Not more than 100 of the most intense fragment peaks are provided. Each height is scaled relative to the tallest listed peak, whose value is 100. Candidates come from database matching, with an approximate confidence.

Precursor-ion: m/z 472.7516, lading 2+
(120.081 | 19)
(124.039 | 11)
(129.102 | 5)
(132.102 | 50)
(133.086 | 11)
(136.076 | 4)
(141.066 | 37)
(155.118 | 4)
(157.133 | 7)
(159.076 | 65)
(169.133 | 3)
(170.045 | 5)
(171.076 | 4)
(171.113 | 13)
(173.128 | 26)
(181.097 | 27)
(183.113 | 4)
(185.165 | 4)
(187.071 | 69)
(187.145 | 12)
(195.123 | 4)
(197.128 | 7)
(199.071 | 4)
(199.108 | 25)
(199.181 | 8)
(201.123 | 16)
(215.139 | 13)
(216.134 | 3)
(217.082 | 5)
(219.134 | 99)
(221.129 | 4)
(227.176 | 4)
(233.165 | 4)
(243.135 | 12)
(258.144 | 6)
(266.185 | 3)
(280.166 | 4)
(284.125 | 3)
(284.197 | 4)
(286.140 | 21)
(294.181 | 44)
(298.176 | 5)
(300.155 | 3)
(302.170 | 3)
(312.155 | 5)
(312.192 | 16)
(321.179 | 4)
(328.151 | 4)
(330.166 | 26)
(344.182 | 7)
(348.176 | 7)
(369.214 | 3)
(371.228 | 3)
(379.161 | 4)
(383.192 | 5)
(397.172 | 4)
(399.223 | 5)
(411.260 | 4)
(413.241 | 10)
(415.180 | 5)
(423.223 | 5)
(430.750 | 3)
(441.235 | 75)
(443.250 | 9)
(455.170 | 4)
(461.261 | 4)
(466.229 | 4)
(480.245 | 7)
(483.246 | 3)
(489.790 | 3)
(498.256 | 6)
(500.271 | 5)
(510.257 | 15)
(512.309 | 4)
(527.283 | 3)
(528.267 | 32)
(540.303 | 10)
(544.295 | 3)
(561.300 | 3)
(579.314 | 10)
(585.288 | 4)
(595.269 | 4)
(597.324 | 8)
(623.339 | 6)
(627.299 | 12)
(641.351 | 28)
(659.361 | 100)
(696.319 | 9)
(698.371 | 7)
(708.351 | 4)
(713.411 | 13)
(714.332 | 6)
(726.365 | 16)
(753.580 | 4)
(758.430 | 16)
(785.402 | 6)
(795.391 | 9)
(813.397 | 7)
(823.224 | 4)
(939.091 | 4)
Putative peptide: GEVPTIESL 99%
PTMs: none
Elemental formula: C41H69N9O16
Calculated monoisotopic mass: 943.4862 Da
Precursor error: +2.6 ppm
Share of listed intensity explained: 71%
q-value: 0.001
Protein match: Ras GTPase-activating-like protein IQGAP1 (IQGAP1, P46940)
Organism: Homo sapiens
Precursor neutral mass: 943.489 Da
Residues the ladder does not order: G1-E2
Assignments:
132.10: y1
159.08: a2
169.13: internal-VP-CO
171.11: internal-PT-CO
181.10: internal-PT-H2O
187.07: b2
187.15: internal-TI-CO
197.13: internal-VP
199.07: internal-ES-H2O
199.11: internal-PT
201.12: y2-H2O
215.14: internal-TI
217.08: internal-ES
219.13: y2
243.14: internal-IE
258.14: a3
280.17: internal-VPT-H2O
286.14: b3
294.18: internal-PTI-H2O
298.18: internal-VPT
312.19: internal-PTI
330.17: y3-H2O
344.18: internal-TIE
348.18: y3
383.19: b4
411.26: internal-VPTI
441.24: internal-PTIE
443.25: y4-H2O
461.26: y4
466.23: b5-H2O
528.27: internal-PTIES
544.30: y5-H2O
579.31: b6-H2O
597.32: b6
641.35: y6-H2O
659.36: y6
698.37: a7
708.35: b7-H2O
726.37: b7
758.43: y7
785.40: a8
795.39: b8-H2O
813.40: b8

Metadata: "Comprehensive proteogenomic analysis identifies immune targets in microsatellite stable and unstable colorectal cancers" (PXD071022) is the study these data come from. Sample from Homo sapiens. Sample conditions: material: primary tumor tissue (colon); clinical group: colorectal adenocarcinoma; extract: HLA class I peptides (W6/32 immunoprecipitation). Was there a digestion step? No, the peptides were measured without protease treatment. The instrument in this experiment was Orbitrap Ascend.